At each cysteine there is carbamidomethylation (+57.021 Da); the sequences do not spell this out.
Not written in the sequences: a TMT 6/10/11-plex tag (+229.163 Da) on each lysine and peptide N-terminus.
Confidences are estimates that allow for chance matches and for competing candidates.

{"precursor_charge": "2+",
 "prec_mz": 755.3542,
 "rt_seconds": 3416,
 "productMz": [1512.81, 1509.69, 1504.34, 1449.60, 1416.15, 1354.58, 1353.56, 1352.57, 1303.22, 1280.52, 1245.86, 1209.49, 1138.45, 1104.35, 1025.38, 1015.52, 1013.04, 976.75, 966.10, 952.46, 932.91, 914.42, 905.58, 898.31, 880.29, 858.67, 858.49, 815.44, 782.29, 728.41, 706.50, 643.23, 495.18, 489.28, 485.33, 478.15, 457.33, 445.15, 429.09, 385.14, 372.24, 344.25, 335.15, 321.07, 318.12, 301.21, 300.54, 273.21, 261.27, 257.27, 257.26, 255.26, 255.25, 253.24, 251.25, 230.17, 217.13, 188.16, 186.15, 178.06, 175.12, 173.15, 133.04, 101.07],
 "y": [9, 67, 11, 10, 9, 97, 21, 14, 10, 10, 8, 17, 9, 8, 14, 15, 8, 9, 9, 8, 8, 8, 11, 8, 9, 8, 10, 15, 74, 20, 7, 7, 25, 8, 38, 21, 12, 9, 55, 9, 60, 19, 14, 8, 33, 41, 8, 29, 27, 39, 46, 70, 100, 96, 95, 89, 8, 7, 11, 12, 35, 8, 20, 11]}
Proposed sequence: AAIQDSAECCR (confidence 99%)
Chemical formula: C56[13C]4H101N18[15N]O22S2 | Calculated monoisotopic mass: 1508.6915 Da | Error: +1.6 ppm | Share of listed intensity explained: 42% | Cleavages seen: 8 of 10 | Neutral mass: 1508.694 Da | Order not fixed by the main ion series: Q4-D5, A7-E8
Peak identities:
230.17	intact tag
782.29	y6
1509.69	prec
372.24	b2
301.21	b1
485.33	b3
175.12	y1
318.12	y2-NH3
273.21	a1
495.18	y3
478.15	y3-NH3
133.04	imm C(cam)
728.41	b5
344.25	a2
1209.49	y10
1015.52	b8
815.44	b6
1025.38	y8
335.15	y2
457.33	a3
101.07	imm Q
880.29	y7-NH3

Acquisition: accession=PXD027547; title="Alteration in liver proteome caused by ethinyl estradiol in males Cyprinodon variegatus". Origin (species): Cyprinodon variegatus. The sample: run type: fraction series; material: liver; sex: male; TMT mix: 5 ethinyl estradiol 100 ng/L pools and 5 solvent control (DMSO) pools; time: 7 days exposure. The proteins were cleaved with trypsin. The mass spectrometer was LTQ Orbitrap Elite.